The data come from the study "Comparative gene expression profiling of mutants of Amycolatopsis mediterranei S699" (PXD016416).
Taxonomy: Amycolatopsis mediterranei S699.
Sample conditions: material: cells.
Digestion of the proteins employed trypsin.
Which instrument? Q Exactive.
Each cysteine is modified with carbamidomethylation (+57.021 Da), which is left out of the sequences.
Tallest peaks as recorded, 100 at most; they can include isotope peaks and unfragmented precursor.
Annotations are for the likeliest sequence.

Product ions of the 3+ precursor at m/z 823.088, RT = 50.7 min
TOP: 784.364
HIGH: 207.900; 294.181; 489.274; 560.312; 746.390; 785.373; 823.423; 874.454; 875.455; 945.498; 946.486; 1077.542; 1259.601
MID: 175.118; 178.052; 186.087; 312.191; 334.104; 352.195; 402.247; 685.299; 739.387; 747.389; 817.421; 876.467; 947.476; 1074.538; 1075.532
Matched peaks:
- y1, 175.12
- y3, 402.25
- y4, 489.27
- y5, 560.31
- y6, 746.39
- y7, 817.42
- y8, 874.45
- y9, 945.50
- y10, 1074.54
- y12, 1259.60
- b3, 352.20
- b6, 685.30
- b7, 784.36
- b10-H2O, 1077.54
- GQ internal, 186.09
- PIT-H2O internal, 294.18
- PIT internal, 312.19
- M[+15.9949]DA internal, 334.10
- y6 M+1, 747.39
- b7 M+1, 785.37
- y8 M+1, 875.46
- y10 M+1, 1075.53
Best match: THLM[+15.9949]DAVPITLGQEAGAWASQVR
Match probability: 0.99
Mods: oxidation on M4
Elemental formula: C107H171N31O34S
Explained intensity: 80%
Backbone bonds with an ion: 13 of 22
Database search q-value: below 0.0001
Organism: Amycolatopsis mediterranei
Order not shown by the fragments: T1-L3, M4-A6, P8-L11, G12-Q13, Q21-V22